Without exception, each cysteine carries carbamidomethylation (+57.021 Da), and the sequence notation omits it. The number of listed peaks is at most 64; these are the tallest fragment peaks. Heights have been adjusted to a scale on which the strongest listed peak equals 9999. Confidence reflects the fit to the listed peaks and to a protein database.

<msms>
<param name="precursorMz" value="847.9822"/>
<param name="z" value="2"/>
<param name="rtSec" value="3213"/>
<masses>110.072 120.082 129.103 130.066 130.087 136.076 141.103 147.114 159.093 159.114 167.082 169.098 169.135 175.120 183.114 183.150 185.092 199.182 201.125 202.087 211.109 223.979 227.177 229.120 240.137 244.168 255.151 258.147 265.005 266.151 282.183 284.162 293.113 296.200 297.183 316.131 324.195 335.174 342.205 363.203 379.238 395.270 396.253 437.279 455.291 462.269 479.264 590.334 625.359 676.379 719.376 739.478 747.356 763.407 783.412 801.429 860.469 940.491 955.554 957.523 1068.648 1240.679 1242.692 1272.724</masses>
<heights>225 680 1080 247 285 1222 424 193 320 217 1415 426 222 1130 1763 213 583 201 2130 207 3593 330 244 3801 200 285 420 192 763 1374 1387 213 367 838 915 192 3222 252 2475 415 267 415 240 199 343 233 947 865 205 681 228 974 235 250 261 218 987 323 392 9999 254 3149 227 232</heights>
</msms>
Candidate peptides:
1. (+42.01)-SVILPSVPPSPQYIR | 99%
Modifications: acetylation on the N-terminus
Error: +5.6 ppm
Backbone bonds with an ion: 7 of 14
Protein: Acetyl-coenzyme A thioesterase (ACOT12, Q8WYK0)
Residues: 473-487
Neutral mass: 1693.950 Da
Residues the ladder does not order: S1-V2, P5-V7, P9-S10, P11-I14
Peaks accounted for:
136.08,Imm-Y
167.08,PS-H2O internal
175.12,y1
185.09,PS internal
199.18,IL-CO internal
201.13,a2
211.11,b2-H2O
227.18,IL internal
229.12,b2
266.15,PSV-H2O internal
284.16,PSV internal
324.20,b3-H2O
342.21,b3
437.28,b4-H2O
455.29,b4
479.26,y8(2+)
676.38,y5
860.47,y7
940.49,y8-NH3
957.52,y8
1240.68,y11

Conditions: The sample derives from Homo sapiens. The protease used was trypsin. Fragmentation | HCD.